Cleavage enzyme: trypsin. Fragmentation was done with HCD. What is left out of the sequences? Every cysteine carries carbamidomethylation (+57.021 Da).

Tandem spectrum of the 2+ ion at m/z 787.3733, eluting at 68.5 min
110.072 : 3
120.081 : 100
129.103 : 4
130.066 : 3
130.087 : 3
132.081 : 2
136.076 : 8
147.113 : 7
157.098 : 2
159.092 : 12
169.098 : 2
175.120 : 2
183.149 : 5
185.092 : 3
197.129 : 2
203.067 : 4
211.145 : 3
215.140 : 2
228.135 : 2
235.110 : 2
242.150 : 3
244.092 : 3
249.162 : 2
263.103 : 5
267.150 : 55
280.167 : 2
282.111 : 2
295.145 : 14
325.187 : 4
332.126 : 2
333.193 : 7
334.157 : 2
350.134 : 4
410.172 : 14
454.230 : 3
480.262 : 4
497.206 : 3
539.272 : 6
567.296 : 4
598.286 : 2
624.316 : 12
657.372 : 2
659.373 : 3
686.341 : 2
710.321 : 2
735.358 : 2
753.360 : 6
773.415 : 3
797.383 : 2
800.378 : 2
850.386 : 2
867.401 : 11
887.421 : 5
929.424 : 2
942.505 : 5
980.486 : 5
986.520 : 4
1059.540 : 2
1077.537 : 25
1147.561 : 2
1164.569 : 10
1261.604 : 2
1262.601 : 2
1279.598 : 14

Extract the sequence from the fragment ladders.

Precursor at m/z 787.3733 and 2+, hence neutral mass 1572.732 Da.

In the y series, reading runs from the C-terminus and begins at water plus a proton (19.018):
y1 147.113: +128.095 = K
y2 333.193: +186.080 = W
y3 480.262: +147.069 = F
y4 567.296: +87.034 = S
y5 624.316: +57.020 = G
y6 753.360: +129.044 = E
y7 867.401: +114.041 = N
y8 980.486: +113.085 = L/I
y9 1077.537: +97.051 = P
y10 1164.569: +87.032 = S
y11 1279.598: +115.029 = D
How far from the last y ion to MH+? 294.14 = a gap consistent with F + F

Reading from the N-terminal end, the b series starts at a proton (1.007):
b2 295.145: +294.138 = a gap consistent with F + F
b3 410.172: +115.027 = D
b4 497.206: +87.034 = S

Combined: <gap 294.138>DSPLNEGSFWK. These steps give only the mass of each gap. Mass does not tell L from I, so L stands for either.

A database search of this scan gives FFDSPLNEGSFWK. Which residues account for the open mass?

294.138 = FF (calculated 294.137)
Its calculated mass is 1572.725 Da, and the precursor gives 1572.732.

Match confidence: very high, 99%
Annotation: 147.113 = y1 +K, 333.193 = y2 +W, 480.262 = y3 +F, 567.296 = y4 +S, 624.316 = y5 +G, 753.360 = y6 +E, 867.401 = y7 +N, 980.486 = y8 +L, 1077.537 = y9 +P, 539.272 = y9^2, 1164.569 = y10 +S, 1279.598 = y11 +D, 295.145 = b2 +FF, 410.172 = b3 +D, 497.206 = b4 +S, 129.103 = y1-H2O, 130.087 = y1-NH3, 267.150 = a2, 157.098 = internal-SP-CO, 183.149 = internal-PL-CO, 185.092 = internal-SP, 203.067 = internal-DS, 211.145 = internal-PL, 228.135 = internal-LN, 235.110 = internal-SF, 244.092 = internal-NE, 263.103 = internal-FD, 325.187 = internal-PLN, 332.126 = internal-FDS-H2O, 334.157 = internal-FW, 350.134 = internal-FDS, 454.230 = internal-PLNE, 598.286 = internal-PLNEGS, 120.081 = Imm-F, 159.092 = Imm-W